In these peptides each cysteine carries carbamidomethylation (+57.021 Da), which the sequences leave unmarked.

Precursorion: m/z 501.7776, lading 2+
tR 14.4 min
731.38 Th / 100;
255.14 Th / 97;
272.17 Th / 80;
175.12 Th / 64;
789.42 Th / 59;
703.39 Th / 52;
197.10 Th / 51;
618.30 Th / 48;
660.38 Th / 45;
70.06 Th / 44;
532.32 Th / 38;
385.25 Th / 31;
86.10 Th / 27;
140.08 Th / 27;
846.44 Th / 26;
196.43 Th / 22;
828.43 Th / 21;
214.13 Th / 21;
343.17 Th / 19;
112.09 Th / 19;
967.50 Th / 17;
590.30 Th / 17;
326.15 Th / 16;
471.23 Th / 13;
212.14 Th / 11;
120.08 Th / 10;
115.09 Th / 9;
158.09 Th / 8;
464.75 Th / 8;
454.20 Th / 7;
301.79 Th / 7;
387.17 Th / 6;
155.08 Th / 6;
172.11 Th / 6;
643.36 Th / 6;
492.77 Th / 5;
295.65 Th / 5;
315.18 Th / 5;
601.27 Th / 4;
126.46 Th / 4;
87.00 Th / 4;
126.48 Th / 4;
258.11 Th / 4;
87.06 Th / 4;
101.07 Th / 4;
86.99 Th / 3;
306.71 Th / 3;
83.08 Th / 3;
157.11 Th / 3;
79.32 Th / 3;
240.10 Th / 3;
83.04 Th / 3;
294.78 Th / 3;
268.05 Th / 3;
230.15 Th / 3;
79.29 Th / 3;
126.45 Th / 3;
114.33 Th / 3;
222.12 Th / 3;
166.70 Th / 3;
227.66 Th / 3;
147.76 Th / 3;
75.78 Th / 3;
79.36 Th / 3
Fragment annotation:
175.12  y1
272.17  y2
385.25  y3
532.32  y4
660.38  y5
789.42  y6
214.13  b2
343.17  b3
471.23  b4
618.30  b5
731.38  b6
828.43  b7
157.11  y1-H2O
158.09  y1-NH3
255.14  y2-NH3
643.36  y5-NH3
464.75  y7-NH3++
197.10  b2-NH3
326.15  b3-NH3
454.20  b4-NH3
601.27  b5-NH3
315.18  a3
590.30  a5
703.39  a6
492.77  prec-H2O++
240.10  int EQ-H2O
258.11  int EQ
70.06  Imm-P
86.10  Imm-L/I
101.07  Imm-Q
112.09  Imm-R-NH3
120.08  Imm-F
Top candidate: GREQFLPR
Match confidence: near certain, 99%
Mods: none | Elemental formula: C44H71N15O12 | Monoisotopic mass: 1001.5407 Da | Observed mass: 1001.541 Da | Residues whose order the peaks leave open: G1-R2

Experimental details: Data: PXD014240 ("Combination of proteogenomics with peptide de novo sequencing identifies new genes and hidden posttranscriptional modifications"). The sample material stems from Sordaria macrospora. The sample: strain: R19027 (wild type); genotype: wild type; genome: PRJNA391581; material: mycelium; time: 7 days; medium: BMM liquid medium; method: trypsin digestion, pH 8. Protease: trypsin.